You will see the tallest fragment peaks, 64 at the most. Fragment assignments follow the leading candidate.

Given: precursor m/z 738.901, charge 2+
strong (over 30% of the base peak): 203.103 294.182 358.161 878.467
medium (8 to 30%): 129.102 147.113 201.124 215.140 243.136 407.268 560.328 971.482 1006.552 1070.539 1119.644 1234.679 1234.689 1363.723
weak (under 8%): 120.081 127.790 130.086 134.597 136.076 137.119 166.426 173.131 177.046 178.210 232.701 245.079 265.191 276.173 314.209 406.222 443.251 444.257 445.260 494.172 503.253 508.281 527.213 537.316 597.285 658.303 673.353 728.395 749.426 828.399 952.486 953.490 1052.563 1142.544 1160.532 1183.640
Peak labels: 120.081 Imm-F, 129.102 y1-H2O, 130.086 y1-NH3, 147.113 y1, 215.140 a2, 243.136 b2, 245.079 internal ED, 276.173 y2-H2O, 294.182 y2, 358.161 b3, 407.268 y3, 560.328 y9 2+, 673.353 y11-H2O 2+, 728.395 b6, 749.426 y6, 878.467 y7, 971.482 b8, 1006.552 y8, 1070.539 b9, 1119.644 y9, 1183.640 b10, 1234.679 y10, 1363.723 y11
Peptide call: IEDLKEENVLFK
Match probability: 0.99
Close rivals: -
Modified residues: none
Elemental formula: C67H109N15O22
Backbone bonds with an ion: 10 of 11
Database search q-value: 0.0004
Source protein: Geminin (LOC113498846, A0A7E5W2R0)
Location: 110-121
Organism: Trichoplusia ni
Observed mass: 1475.787 Da
Termini: one end was not made by the enzyme

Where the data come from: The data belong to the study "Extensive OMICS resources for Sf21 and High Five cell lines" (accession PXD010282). Species in the dataset: Spodoptera frugiperda and Trichoplusia ni. Conditions of this sample: strain: High Five; material: cells; extract: tryptic peptides, high pH reversed-phase prefractionated; method: MaxQuant Andromeda peak list, HCD FTMS. Cleavage enzyme: trypsin. Note that fragments of known charge are reported as if singly charged.